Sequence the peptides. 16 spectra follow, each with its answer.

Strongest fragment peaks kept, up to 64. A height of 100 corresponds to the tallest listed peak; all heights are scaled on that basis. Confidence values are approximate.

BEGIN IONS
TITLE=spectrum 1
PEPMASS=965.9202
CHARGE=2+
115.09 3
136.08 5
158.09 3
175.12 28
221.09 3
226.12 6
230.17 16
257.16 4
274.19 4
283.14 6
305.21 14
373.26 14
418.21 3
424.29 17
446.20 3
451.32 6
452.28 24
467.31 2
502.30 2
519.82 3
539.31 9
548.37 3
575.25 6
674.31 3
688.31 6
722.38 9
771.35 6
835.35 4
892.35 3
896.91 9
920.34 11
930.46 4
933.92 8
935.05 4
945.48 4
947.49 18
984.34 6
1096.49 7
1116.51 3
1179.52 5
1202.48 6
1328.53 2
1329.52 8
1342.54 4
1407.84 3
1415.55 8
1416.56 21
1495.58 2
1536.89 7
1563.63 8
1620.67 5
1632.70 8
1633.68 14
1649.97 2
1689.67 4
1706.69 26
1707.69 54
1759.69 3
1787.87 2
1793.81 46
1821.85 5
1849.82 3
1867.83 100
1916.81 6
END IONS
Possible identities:
* [+304.2071]-FSC[+45.9877]M[+15.9949]C[+45.9877]PQGYEVVR, probability 0.90
Fragment ions:
175.12	y1 +R
274.19	y2 +V
373.26	y3 +V
502.30	y4 +E
722.38	y6 +GY
947.49	y8 +PQ
1096.49	y9 +C[+45.9877]
452.28	b1 +[+304.2071]-F
539.31	b2 +S
688.31	b3 +C[+45.9877]
835.35	b4 +M[+15.9949]
984.34	b5 +C[+45.9877]
158.09	y1-17
257.16	y2-17
930.46	y8-17
1179.52	y10-64
1328.53	y11-64
1415.55	y12-64
771.35	b4-64
920.34	b5-64
1202.48	b8-64
424.29	a1
933.92	prec-64^2
283.14	int(PQG)
446.20	int(PQGY)
575.25	int(PQGYE)
674.31	int(PQGYEV)
136.08	Y immonium
305.21	cleaved tag

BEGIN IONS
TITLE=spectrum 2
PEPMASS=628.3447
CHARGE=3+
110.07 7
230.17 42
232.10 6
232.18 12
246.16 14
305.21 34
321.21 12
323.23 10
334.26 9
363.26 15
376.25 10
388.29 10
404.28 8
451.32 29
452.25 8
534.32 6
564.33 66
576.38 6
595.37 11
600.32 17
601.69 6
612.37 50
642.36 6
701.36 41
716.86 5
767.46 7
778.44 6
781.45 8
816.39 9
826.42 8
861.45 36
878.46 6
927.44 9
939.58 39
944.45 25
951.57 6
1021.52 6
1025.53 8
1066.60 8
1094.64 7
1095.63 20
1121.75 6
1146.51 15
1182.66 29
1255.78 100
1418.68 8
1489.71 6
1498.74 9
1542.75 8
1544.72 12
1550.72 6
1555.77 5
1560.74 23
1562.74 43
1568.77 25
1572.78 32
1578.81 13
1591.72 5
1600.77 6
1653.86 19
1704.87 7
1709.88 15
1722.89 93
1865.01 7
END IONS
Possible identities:
* [+304.2071]-K[+304.2071]SDQDTC[+45.9877]K[+304.2071], probability 0.90
Fragment ions:
451.32	y1 +K[+304.2071]
600.32	y2 +C[+45.9877]
701.36	y3 +T
816.39	y4 +D
944.45	y5 +Q
1146.51	y7 +SD
939.58	b3 +[+304.2071]-K[+304.2071]SD
534.32	b4^2 +Q
1182.66	b5 +D
642.36	b6^2 +T
716.86	b7^2 +C[+45.9877]
305.21	cleaved tag

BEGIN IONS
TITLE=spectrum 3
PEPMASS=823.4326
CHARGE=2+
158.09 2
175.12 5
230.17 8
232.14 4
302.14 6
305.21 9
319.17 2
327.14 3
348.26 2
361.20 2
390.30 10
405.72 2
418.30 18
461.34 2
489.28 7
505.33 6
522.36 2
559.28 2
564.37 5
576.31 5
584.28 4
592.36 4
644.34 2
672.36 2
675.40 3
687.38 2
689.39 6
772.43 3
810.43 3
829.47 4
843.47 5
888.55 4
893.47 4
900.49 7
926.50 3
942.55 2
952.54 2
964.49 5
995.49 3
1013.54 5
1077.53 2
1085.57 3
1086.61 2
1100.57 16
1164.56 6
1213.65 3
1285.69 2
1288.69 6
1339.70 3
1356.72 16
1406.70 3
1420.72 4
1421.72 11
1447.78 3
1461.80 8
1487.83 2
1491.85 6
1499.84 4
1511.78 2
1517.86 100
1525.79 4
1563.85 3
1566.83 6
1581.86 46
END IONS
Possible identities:
* [TMTpro]-LSSM[Oxidation]AM[Oxidation]ISGLSGR, probability 0.99
Mods: a TMTpro tag on the N-terminus, oxidation on M4 and oxidation on M6
Fragment ions:
175.12	y1 +R
232.14	y2 +G
319.17	y3 +S
489.28	y5 +GL
576.31	y6 +S
689.39	y7 +I
418.30	b1 +[TMTpro]-L
505.33	b2 +S
592.36	b3 +S
810.43	b5 +M[Oxidation]A
158.09	y1-17
302.14	y3-17
559.28	y6-17
672.36	y7-17
772.43	y8-64
843.47	y9-64
1077.53	y11-64
1164.56	y12-64
675.40	b4-64
893.47	b6-64
390.30	a1
564.37	a3
305.21	cleaved tag

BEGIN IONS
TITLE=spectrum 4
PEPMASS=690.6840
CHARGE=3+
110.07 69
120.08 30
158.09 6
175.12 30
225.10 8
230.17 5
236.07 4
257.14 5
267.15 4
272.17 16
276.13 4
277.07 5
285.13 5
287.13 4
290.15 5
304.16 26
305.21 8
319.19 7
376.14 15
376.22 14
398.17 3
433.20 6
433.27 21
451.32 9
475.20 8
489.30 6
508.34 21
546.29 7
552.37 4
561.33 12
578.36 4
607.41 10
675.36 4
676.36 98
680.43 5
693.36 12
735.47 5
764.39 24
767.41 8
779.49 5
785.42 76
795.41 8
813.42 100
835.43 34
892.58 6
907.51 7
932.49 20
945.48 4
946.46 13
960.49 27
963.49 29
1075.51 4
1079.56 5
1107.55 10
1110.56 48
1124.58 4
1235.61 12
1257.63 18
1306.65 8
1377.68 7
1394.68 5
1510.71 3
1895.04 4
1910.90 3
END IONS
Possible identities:
* [TMTpro]-QQDHFFQAAFLEER, probability 0.99
Mods: a TMTpro tag on the N-terminus
Fragment ions:
175.12	y1 +R
304.16	y2 +E
433.20	y3 +E
546.29	y4 +L
693.36	y5 +F
764.39	y6 +A
835.43	y7 +A
963.49	y8 +Q
1110.56	y9 +F
1257.63	y10 +F
1394.68	y11 +H
433.27	b1 +[TMTpro]-Q
561.33	b2 +Q
676.36	b3 +D
813.42	b4 +H
960.49	b5 +F
1107.55	b6 +F
1235.61	b7 +Q
1306.65	b8 +A
1377.68	b9 +A
158.09	y1-17
287.13	y2-17
945.48	y8-18
946.46	y8-17
795.41	b4-18
785.42	a4
932.49	a5
1079.56	a6
257.14	int(HF-28)
276.13	int(FQ)
285.13	int(HF)
290.15	int(AAF)
110.07	H immonium
120.08	F immonium
305.21	cleaved tag

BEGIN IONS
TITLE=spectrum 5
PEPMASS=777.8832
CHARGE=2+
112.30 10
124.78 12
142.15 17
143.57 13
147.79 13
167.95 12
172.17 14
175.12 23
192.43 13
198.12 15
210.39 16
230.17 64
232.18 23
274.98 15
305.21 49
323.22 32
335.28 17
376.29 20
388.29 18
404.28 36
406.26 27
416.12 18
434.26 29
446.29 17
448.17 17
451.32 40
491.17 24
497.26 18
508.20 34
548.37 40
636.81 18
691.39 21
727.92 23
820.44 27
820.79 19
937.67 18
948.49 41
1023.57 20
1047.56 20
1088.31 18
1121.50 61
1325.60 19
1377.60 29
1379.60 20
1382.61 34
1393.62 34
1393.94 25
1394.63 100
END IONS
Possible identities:
* [+304.2071]-EGTVEQVPC[+45.9877]SR, probability 0.90
Fragment ions:
175.12	y1 +R
508.20	y4 +PC[+45.9877]S
1121.50	y10
434.26	b1 +[+304.2071]-E
691.39	b4 +GTV
820.44	b5 +E
948.49	b6 +Q
1047.56	b7 +V
491.17	y4-17
406.26	a1
305.21	cleaved tag

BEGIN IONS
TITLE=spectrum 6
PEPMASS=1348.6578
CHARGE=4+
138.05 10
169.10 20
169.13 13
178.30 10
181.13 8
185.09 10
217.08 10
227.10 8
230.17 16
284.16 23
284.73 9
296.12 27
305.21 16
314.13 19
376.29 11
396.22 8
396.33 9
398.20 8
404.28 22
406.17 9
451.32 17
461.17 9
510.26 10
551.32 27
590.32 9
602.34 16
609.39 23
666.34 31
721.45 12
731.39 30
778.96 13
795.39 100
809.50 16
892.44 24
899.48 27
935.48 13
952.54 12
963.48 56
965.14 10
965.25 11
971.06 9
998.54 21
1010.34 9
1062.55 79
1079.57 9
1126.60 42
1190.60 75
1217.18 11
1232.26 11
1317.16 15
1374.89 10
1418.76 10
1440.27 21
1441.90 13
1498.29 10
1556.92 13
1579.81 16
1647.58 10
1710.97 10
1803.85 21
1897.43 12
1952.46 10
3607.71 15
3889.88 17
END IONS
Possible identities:
* [+304.2071]-VM[+15.9949]DEPAVQPSEPVSPSC[+45.9877]DYDTETDEAK[+304.2071]EDDAK[+304.2071]ESLSAK[+304.2071], probability 0.90
Fragment ions:
451.32	y1 +K[+304.2071]
609.39	y3 +SA
809.50	y5 +SL
1441.90	y8 +AK[+304.2071]E
721.45	y8^2
1556.92	y9 +D
778.96	y9^2
1217.18	y14^2
1440.27	y18^2
404.28	b1 +[+304.2071]-V
551.32	b2 +M[+15.9949]
666.34	b3 +D
795.39	b4 +E
892.44	b5 +P
963.48	b6 +A
1062.55	b7 +V
1190.60	b8 +Q
602.34	b3-64
731.39	b4-64
899.48	b6-64
998.54	b7-64
1126.60	b8-64
376.29	a1
935.48	a6
169.10	int(PA)
185.09	int(PS)
217.08	int(SE)
227.10	int(EP)
284.16	int(PVS)
296.12	int(PSE-18)
314.13	int(PSE)
396.22	int(PAVQ)
510.26	int(PSEPV)
305.21	cleaved tag

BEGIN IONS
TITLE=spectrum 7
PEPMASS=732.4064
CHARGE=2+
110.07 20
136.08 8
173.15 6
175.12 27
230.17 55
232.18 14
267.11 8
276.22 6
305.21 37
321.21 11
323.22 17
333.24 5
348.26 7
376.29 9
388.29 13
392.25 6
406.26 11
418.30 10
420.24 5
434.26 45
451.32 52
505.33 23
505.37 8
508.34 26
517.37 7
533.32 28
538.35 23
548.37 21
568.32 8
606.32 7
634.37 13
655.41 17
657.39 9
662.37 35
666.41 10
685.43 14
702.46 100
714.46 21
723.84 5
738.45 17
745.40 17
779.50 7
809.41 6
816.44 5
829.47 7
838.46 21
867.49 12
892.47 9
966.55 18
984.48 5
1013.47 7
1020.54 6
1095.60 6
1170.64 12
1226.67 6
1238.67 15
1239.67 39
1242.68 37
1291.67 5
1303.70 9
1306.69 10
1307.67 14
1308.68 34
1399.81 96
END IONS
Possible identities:
* [TMTpro]-EVEM[Oxidation]FGK[TMTpro], probability 0.99
Mods: a TMTpro tag on the N-terminus, oxidation on M4 and a TMTpro tag on K7
Fragment ions:
451.32	y1 +K[TMTpro]
508.34	y2 +G
655.41	y3 +F
434.26	b1 +[TMTpro]-E
533.32	b2 +V
662.37	b3 +E
809.41	b4 +M[Oxidation]
738.45	y4-64
867.49	y5-64
966.55	y6-64
745.40	b4-64
892.47	b5-64
406.26	a1
505.33	a2
634.37	a3
305.21	cleaved tag

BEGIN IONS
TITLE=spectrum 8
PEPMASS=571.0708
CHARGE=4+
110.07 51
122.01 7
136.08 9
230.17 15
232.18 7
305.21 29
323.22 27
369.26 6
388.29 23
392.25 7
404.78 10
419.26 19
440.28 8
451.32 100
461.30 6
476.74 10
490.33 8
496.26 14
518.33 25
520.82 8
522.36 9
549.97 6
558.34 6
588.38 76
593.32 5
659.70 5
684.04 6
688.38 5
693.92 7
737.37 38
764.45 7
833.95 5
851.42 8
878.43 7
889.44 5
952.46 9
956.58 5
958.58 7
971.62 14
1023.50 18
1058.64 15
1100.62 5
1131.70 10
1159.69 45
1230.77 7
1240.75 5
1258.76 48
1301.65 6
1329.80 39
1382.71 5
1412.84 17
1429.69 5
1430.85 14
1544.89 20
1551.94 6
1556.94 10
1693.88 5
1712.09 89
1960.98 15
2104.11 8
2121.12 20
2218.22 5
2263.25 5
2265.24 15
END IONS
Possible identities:
* [+304.2071]-K[+304.2071]AYSTVATNC[+45.9877]HK[+304.2071], probability 0.90
Fragment ions:
451.32	y1 +K[+304.2071]
588.38	y2 +H
737.37	y3 +C[+45.9877]
851.42	y4 +N
952.46	y5 +T
476.74	y5^2
1023.50	y6 +A
369.26	b1^2 +[+304.2071]-K[+304.2071]
404.78	b2^2 +A
971.62	b3 +Y
1058.64	b4 +S
1159.69	b5 +T
1258.76	b6 +V
1329.80	b7 +A
1430.85	b8 +T
1544.89	b9 +N
1693.88	b10 +C[+45.9877]
520.82	b4-18^2
1240.75	b6-18
1412.84	b8-18
1131.70	a5
1230.77	a6
110.07	H immonium
136.08	Y immonium
305.21	cleaved tag

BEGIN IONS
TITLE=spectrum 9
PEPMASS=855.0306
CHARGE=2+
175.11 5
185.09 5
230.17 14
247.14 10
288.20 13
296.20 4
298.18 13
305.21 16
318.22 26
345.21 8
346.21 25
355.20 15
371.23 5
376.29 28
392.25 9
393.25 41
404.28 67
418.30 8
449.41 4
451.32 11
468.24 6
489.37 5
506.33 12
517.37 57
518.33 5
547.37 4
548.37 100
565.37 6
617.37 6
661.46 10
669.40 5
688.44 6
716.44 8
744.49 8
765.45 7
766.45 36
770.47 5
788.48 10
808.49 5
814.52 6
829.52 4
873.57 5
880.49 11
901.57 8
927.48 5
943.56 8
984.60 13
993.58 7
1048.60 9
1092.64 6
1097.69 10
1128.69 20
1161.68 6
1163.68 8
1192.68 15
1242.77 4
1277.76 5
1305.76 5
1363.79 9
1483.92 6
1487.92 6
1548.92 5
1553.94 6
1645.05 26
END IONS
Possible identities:
* [TMTpro]-VLPSSLM[Oxidation]LPK[TMTpro], probability 0.99
Mods: a TMTpro tag on the N-terminus, oxidation on M7 and a TMTpro tag on K10
Fragment ions:
451.32	y1 +K[TMTpro]
548.37	y2 +P
661.46	y3 +L
808.49	y4 +M[Oxidation]
1192.68	y8
1305.76	y9 +L
404.28	b1 +[TMTpro]-V
517.37	b2 +L
788.48	b5 +PSS
901.57	b6 +L
1048.60	b7 +M[Oxidation]
1161.68	b8 +L
744.49	y4-64
1128.69	y8-64
770.47	b5-18
984.60	b7-64
1097.69	b8-64
376.29	a1
489.37	a2
873.57	a6
185.09	int(PS)
298.18	int(LPS)
305.21	cleaved tag

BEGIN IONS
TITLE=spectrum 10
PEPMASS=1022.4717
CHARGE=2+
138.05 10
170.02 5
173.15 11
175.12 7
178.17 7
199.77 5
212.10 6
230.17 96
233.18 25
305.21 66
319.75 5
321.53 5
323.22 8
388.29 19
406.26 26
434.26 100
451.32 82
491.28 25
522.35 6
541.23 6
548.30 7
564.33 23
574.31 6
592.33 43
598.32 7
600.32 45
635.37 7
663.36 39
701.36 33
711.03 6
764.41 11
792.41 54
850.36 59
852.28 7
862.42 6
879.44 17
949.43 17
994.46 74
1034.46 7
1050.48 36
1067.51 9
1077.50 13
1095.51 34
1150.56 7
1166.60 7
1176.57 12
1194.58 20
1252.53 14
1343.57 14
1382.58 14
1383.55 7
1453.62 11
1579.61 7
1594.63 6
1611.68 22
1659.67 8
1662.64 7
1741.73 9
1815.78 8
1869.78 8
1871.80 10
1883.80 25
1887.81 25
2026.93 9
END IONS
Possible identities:
* [+304.2071]-EGTAESDTVC[+45.9877]TC[+45.9877]K[+304.2071], probability 0.90
Fragment ions:
451.32	y1 +K[+304.2071]
600.32	y2 +C[+45.9877]
701.36	y3 +T
850.36	y4 +C[+45.9877]
949.43	y5 +V
1050.48	y6 +T
1252.53	y8 +SD
434.26	b1 +[+304.2071]-E
491.28	b2 +G
592.33	b3 +T
663.36	b4 +A
792.41	b5 +E
879.44	b6 +S
994.46	b7 +D
1095.51	b8 +T
1194.58	b9 +V
1343.57	b10 +C[+45.9877]
574.31	b3-18
1077.50	b8-18
1176.57	b9-18
406.26	a1
564.33	a3
635.37	a4
764.41	a5
1067.51	a8
305.21	cleaved tag

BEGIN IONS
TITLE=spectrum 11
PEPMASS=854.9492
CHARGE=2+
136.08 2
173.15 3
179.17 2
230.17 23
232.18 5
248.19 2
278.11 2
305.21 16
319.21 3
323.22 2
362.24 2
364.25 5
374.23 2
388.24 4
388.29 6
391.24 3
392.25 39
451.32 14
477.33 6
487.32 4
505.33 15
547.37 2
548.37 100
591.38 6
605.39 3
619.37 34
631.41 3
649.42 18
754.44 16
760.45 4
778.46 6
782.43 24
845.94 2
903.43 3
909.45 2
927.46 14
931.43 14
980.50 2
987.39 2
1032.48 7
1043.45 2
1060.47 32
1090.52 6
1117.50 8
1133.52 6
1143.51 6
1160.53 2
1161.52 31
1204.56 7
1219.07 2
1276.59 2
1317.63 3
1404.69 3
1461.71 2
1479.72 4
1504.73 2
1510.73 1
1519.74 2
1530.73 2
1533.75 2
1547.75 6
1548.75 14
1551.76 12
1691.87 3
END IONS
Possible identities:
* [+304.2071]-SINYC[+45.9877]ETPK[+304.2071], probability 0.90
Fragment ions:
451.32	y1 +K[+304.2071]
548.37	y2 +P
649.42	y3 +T
778.46	y4 +E
927.46	y5 +C[+45.9877]
1090.52	y6 +Y
1204.56	y7 +N
392.25	b1 +[+304.2071]-S
505.33	b2 +I
619.37	b3 +N
782.43	b4 +Y
931.43	b5 +C[+45.9877]
1060.47	b6 +E
1161.52	b7 +T
631.41	y3-18
760.45	y4-18
909.45	y5-18
487.32	b2-18
1043.45	b6-17
1143.51	b7-18
364.25	a1
477.33	a2
591.38	a3
754.44	a4
903.43	a5
1032.48	a6
1133.52	a7
845.94	prec-18^2
278.11	int(NY)
136.08	Y immonium
305.21	cleaved tag

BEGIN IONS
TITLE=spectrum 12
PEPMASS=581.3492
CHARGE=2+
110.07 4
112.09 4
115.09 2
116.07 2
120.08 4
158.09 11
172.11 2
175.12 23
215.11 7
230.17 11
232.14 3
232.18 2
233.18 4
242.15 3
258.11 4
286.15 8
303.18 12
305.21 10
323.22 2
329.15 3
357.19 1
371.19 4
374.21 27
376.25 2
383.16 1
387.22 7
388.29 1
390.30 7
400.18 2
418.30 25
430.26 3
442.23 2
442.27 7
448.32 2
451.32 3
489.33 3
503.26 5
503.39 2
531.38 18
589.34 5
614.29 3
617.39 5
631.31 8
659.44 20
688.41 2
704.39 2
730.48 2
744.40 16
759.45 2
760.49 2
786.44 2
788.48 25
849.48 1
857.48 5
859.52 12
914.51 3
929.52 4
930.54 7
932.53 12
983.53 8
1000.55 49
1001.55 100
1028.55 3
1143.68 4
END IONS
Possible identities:
* [TMTpro]-LIQEAAGR, probability 0.95
Mods: a TMTpro tag on the N-terminus
Fragment ions:
175.12	y1 +R
232.14	y2 +G
303.18	y3 +A
374.21	y4 +A
503.26	y5 +E
631.31	y6 +Q
744.40	y7 +I
418.30	b1 +[TMTpro]-L
531.38	b2 +I
659.44	b3 +Q
788.48	b4 +E
859.52	b5 +A
158.09	y1-17
215.11	y2-17
286.15	y3-17
357.19	y4-17
614.29	y6-17
390.30	a1
503.39	a2
760.49	a4
242.15	int(IQ)
258.11	int(QE)
329.15	int(QEA)
371.19	int(IQE)
400.18	int(QEAA)
442.23	int(IQEA)
112.09	R-17 immonium
305.21	cleaved tag

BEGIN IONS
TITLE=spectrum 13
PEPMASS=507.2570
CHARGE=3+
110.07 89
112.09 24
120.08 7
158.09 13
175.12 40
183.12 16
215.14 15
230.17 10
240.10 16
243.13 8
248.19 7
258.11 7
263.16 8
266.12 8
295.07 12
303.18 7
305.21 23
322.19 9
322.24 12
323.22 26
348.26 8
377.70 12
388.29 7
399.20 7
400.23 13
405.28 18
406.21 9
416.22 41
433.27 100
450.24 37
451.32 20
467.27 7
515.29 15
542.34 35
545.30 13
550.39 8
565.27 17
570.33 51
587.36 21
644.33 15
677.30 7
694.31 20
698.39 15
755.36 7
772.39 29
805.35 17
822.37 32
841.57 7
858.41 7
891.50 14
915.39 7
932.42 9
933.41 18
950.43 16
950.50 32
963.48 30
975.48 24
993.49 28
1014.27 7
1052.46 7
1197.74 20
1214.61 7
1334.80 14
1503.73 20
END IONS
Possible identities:
* [TMTpro]-QHQQEDQFR, probability 0.99
Mods: a TMTpro tag on the N-terminus
Fragment ions:
175.12	y1 +R
322.19	y2 +F
450.24	y3 +Q
565.27	y4 +D
694.31	y5 +E
822.37	y6 +Q
950.43	y7 +Q
433.27	b1 +[TMTpro]-Q
570.33	b2 +H
698.39	b3 +Q
158.09	y1-17
805.35	y6-17
932.42	y7-18
933.41	y7-17
405.28	a1
542.34	a2
240.10	int(QE-18)
258.11	int(QE)
266.12	int(HQ)
110.07	H immonium
112.09	R-17 immonium
120.08	F immonium
305.21	cleaved tag

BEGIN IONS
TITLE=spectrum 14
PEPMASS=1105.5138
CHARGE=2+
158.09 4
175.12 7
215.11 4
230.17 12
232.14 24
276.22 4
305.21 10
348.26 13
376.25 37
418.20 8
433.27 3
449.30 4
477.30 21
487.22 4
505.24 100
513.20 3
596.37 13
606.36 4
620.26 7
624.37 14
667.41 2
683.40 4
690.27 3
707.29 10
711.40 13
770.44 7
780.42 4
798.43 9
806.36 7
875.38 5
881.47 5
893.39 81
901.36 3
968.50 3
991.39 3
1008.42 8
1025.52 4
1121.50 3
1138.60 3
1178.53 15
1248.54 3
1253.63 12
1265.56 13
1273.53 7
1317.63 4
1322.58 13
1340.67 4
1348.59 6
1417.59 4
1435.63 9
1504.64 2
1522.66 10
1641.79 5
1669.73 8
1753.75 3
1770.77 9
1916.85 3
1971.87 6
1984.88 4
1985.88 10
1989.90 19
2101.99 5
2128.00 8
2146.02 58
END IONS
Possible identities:
* [TMTpro]-ATFSSM[Oxidation]SGLDSVSDSGEGR, probability 0.99
Mods: a TMTpro tag on the N-terminus and oxidation on M6
Fragment ions:
175.12	y1 +R
232.14	y2 +G
418.20	y4 +GE
505.24	y5 +S
620.26	y6 +D
707.29	y7 +S
806.36	y8 +V
893.39	y9 +S
1008.42	y10 +D
1121.50	y11 +L
1178.53	y12 +G
1265.56	y13 +S
376.25	b1 +[TMTpro]-A
477.30	b2 +T
624.37	b3 +F
711.40	b4 +S
798.43	b5 +S
1317.63	b10
158.09	y1-17
215.11	y2-17
487.22	y5-18
690.27	y7-17
875.38	y9-18
991.39	y10-17
1348.59	y14-64
1435.63	y15-64
1522.66	y16-64
1669.73	y17-64
1770.77	y18-64
606.36	b3-18
780.42	b5-18
881.47	b6-64
968.50	b7-64
1025.52	b8-64
1138.60	b9-64
1253.63	b10-64
1340.67	b11-64
1641.79	b14-64
348.26	a1
449.30	a2
596.37	a3
683.40	a4
770.44	a5
305.21	cleaved tag

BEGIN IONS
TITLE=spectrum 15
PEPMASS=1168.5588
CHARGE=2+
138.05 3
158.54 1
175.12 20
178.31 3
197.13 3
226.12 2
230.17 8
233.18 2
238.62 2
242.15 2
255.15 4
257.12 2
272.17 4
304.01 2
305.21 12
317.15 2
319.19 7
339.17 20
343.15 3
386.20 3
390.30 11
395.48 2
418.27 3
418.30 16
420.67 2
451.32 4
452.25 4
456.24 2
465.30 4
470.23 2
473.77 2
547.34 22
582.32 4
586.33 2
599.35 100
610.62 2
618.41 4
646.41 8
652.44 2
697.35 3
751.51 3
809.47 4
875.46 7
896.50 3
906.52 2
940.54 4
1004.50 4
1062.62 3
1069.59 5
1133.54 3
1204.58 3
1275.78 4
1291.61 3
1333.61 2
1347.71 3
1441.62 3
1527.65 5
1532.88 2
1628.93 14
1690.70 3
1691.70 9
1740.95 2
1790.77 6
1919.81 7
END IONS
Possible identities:
* [+304.2071]-IEVYSC[+45.9877]SAEESSLTNTPR, probability 0.90
Fragment ions:
175.12	y1 +R
272.17	y2 +P
875.46	y8
1004.50	y9 +E
1133.54	y10 +E
1204.58	y11 +A
1291.61	y12 +S
1527.65	y14 +SC[+45.9877]
1690.70	y15 +Y
418.30	b1 +[+304.2071]-I
547.34	b2 +E
646.41	b3 +V
809.47	b4 +Y
896.50	b5 +S
255.15	y2-17
470.23	y4-17
390.30	a1
618.41	a3
317.15	int(TNT)
305.21	cleaved tag

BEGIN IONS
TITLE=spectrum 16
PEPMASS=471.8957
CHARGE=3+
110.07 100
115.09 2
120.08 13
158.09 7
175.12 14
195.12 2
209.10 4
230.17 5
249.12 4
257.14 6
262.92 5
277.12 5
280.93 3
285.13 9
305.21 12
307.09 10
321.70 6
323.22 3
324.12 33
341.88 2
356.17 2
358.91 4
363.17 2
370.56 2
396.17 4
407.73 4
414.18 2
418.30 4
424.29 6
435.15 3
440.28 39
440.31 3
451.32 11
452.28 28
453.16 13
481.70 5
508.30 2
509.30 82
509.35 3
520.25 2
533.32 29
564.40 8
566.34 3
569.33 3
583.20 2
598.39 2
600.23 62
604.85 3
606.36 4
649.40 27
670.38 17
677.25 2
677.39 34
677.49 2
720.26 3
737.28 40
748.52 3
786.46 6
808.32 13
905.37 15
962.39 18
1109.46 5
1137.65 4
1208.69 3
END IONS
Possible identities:
* [+304.2071]-FGPAHFEC[+45.9877]R, probability 0.90
Fragment ions:
175.12	y1 +R
324.12	y2 +C[+45.9877]
453.16	y3 +E
600.23	y4 +F
737.28	y5 +H
808.32	y6 +A
905.37	y7 +P
962.39	y8 +G
481.70	y8^2
452.28	b1 +[+304.2071]-F
509.30	b2 +G
606.36	b3 +P
677.39	b4 +A
407.73	b5^2 +H
158.09	y1-17
307.09	y2-17
435.15	y3-18
583.20	y4-17
720.26	y5-17
424.29	a1
649.40	a4
209.10	int(AH)
249.12	int(FE-28)
257.14	int(HF-28)
277.12	int(FE)
285.13	int(HF)
356.17	int(AHF)
363.17	int(GPAH)
396.17	int(HFE-18)
414.18	int(HFE)
110.07	H immonium
120.08	F immonium
305.21	cleaved tag

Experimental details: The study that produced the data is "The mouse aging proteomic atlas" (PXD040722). The sample was prepared from Mus musculus. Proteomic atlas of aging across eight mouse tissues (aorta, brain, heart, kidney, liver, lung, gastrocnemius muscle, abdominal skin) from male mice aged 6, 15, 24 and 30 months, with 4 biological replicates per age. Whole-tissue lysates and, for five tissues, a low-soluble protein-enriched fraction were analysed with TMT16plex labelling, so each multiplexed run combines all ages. enzyme=trypsin. Instrument = Orbitrap Fusion Lumos.